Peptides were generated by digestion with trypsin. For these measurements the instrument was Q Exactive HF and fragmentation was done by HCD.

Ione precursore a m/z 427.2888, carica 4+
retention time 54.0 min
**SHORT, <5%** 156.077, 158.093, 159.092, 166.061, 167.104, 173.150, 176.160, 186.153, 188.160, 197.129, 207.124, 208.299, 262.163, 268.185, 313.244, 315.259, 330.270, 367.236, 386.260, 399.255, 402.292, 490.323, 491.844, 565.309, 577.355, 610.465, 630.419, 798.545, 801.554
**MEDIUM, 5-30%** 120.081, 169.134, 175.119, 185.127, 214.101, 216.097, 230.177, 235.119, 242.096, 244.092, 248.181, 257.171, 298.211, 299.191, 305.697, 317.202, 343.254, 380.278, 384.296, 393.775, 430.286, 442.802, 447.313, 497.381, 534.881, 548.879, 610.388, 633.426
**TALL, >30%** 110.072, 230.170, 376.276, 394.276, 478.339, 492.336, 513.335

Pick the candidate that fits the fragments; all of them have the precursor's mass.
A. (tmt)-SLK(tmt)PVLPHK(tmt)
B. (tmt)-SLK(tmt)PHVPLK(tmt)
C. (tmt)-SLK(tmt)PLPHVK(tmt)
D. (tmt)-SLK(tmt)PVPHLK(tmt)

Selected: A, (tmt)-SLK(tmt)PVLPHK(tmt). Number of matched b and y ions: 11 for A, 5 for B, 5 for C and 6 for D.

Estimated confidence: 0.99
Explained peaks:
110.072  Imm-H
169.134  internal PV-CO
197.129  internal PV
207.124  internal PH-CO
230.170  whole tag
235.119  internal PH
257.171  y2++
305.697  y3++
317.202  b1+
376.276  y1+
394.276  b3++
402.292  a2+
430.286  b2+
442.802  b4++
492.336  b5++
513.335  y2+
548.879  b6++
610.388  y3+
630.419  y7-NH3++